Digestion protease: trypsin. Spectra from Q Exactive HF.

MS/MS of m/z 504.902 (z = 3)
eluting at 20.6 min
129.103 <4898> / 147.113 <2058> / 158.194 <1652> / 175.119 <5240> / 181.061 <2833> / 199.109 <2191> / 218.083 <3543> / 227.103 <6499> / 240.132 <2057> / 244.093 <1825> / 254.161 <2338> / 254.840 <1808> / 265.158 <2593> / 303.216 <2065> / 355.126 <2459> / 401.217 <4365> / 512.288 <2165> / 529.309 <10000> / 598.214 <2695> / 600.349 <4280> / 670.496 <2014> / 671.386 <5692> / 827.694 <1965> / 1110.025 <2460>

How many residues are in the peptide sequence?
13 amino acid residues.

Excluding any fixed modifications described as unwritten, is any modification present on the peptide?
No, none to report.

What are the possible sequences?
* QDEQDPEAAPERK | very strong

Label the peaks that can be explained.
y1-18: 129.10
y1: 147.11
internal-PE-28: 199.11
internal-PE: 227.10
internal-AAP: 240.13
b2: 244.09
y4(2+): 265.16
y2: 303.22
b3-18: 355.13
y4-17: 512.29
y4: 529.31
b5-18: 598.21
y5: 600.35
y6: 671.39

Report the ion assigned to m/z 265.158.
Assignment for m/z 265.158: y4(2+), i.e. the last 4 residues (PERK), charge 2+.

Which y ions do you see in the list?
y1, y2, y4, y5 and y6.